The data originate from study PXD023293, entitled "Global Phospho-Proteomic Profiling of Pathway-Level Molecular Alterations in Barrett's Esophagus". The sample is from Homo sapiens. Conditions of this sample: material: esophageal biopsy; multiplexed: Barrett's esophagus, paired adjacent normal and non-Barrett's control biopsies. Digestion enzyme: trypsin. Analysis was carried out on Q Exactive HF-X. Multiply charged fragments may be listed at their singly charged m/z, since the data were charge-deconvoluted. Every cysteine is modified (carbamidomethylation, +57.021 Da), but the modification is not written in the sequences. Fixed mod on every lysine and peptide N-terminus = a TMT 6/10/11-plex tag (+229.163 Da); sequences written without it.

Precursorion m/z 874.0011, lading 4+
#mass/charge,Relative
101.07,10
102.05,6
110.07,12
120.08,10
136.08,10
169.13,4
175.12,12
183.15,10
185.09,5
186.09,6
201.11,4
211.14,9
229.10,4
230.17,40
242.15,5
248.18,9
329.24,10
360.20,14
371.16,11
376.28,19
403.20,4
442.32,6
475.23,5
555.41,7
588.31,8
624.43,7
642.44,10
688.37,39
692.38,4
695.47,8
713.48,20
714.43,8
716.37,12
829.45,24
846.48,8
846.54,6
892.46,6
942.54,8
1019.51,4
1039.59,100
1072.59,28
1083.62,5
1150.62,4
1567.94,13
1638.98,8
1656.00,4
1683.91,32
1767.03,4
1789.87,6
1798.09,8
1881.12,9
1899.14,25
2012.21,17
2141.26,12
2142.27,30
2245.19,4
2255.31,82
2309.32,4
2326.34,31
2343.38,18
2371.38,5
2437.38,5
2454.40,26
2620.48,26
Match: TIEDLRN(+0.98)KIIAATIENAQPILQIDNAR
Confidence in the match: very likely
PTMs: deamidation on N7; Share of listed intensity explained: 64%; Bond coverage: 17 of 26; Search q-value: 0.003; Organism: Homo sapiens; Measured neutral mass: 3491.975 Da; Order not fixed by the main ion series: T1-D4, L5-N7, K8-I10, N25-A26
Assigned peaks:
- 101.07: immonium Q
- 102.05: immonium E
- 175.12: y1
- 183.15: int PI-CO
- 186.09: int NA
- 211.14: int PI
- 230.17: intact tag
- 242.15: int LQ
- 360.20: y3
- 475.23: y4
- 588.31: y5
- 688.37: b4
- 714.43: b15^3
- 716.37: y6
- 829.45: y7
- 942.54: y8
- 1039.59: y9
- 1072.59: b7
- 1150.62: y10-NH3
- 1638.98: b10-NH3
- 1656.00: b10
- 1798.09: b12
- 1881.12: b13-H2O
- 1899.14: b13
- 2012.21: b14
- 2141.26: b15
- 2255.31: b16
- 2309.32: b17-NH3
- 2326.34: b17
- 2437.38: b18-NH3
- 2454.40: b18